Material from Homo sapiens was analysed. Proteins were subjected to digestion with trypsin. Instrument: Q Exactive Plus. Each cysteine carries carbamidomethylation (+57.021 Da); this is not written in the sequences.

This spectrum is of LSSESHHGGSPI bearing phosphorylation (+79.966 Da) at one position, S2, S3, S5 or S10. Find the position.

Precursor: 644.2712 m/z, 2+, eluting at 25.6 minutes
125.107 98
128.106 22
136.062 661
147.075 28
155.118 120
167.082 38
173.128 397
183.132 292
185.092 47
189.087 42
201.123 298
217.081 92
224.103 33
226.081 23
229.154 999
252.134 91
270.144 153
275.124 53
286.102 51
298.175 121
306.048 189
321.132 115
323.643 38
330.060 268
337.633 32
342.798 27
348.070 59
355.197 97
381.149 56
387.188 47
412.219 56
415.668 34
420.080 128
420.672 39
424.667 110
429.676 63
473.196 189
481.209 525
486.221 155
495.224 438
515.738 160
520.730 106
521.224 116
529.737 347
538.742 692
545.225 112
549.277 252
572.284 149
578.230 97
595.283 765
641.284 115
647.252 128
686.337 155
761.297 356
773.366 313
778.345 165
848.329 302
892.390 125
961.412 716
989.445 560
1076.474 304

Agreement with y6 at 647.252, b7 at 778.345 and b9 at 892.390 is found for S10 but not for S5. Checked against y6 at 647.252, b7 at 778.345 and b9 at 892.390: S10 fits, no fit for S3. b2 at 201.123, y6 at 647.252 and b7 at 778.345: consistent with S10, not with S2. The site is S10: LSSESHHGGS(+79.97)PI.

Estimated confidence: 0.99
Ion assignments: 173.128 [a2]; 189.087 [SE-CO internal]; 201.123 [b2]; 217.081 [SE internal]; 229.154 [y2]; 270.144 [b3-H2O]; 275.124 [HH internal]; 298.175 [y3-H3PO4]; 355.197 [y4-H3PO4]; 387.188 [y8-H3PO4++]; 412.219 [y5-H3PO4]; 481.209 [b10-H3PO4++]; 486.221 [b5-H2O]; 495.224 [y10-H3PO4++]; 529.737 [b11-H3PO4++]; 538.742 [y11-H3PO4++]; 549.277 [y6-H3PO4]; 595.283 [p-H3PO4++]; 641.284 [b6]; 647.252 [y6]; 686.337 [y7-H3PO4]; 773.366 [y8-H3PO4]; 778.345 [b7]; 892.390 [b9]; 961.412 [b10-H3PO4]; 989.445 [y10-H3PO4]; 1076.474 [y11-H3PO4]